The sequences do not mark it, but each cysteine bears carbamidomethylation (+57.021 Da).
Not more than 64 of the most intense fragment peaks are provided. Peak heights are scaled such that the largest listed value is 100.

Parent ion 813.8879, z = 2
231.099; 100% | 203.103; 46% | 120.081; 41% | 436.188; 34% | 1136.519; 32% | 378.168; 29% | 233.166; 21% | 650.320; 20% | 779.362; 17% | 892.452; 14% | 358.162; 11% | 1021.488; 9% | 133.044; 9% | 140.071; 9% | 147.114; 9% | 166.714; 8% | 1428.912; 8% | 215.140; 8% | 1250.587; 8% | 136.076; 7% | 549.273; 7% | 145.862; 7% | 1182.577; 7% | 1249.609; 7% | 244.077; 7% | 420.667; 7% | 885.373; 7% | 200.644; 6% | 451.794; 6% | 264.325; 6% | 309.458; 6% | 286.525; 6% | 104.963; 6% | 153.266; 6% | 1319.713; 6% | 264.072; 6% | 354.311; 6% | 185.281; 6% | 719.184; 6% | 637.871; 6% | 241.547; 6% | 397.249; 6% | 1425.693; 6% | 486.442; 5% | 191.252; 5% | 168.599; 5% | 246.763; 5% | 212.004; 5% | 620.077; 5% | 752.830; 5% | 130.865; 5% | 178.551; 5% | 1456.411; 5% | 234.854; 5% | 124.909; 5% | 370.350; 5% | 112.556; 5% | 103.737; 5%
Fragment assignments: 147.114 is y1 | 436.188 is y3 | 549.273 is y4 | 650.320 is y5 | 779.362 is y6 | 892.452 is y7 | 1021.488 is y8 | 1136.519 is y9 | 1249.609 is y10 | 231.099 is b2 | 378.168 is b3 | 203.103 is a2 | 215.140 is internal TL | 358.162 is internal IDE | 120.081 is imm F | 133.044 is imm C(cam)
Best candidate: TEFIDELETLCQ[Deamidated]K (0.99)
PTMs: deamidation on Q12
Elemental formula: C70H111N15O27S
Calculated monoisotopic mass: 1625.7495 Da
Error: +7.2 ppm
Source protein: Serine hydroxymethyltransferase, cytosolic (SHMT1, P34896)
Neutral mass: 1625.761 Da

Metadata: The specimen is from Homo sapiens. Recorded for this sample: clinical group: histologically normal; time: adult; material: liver; extract: basic reversed-phase peptide fractionation; method: basic reversed-phase fractionation, LTQ Orbitrap Velos; fraction: 06. These are HCD spectra.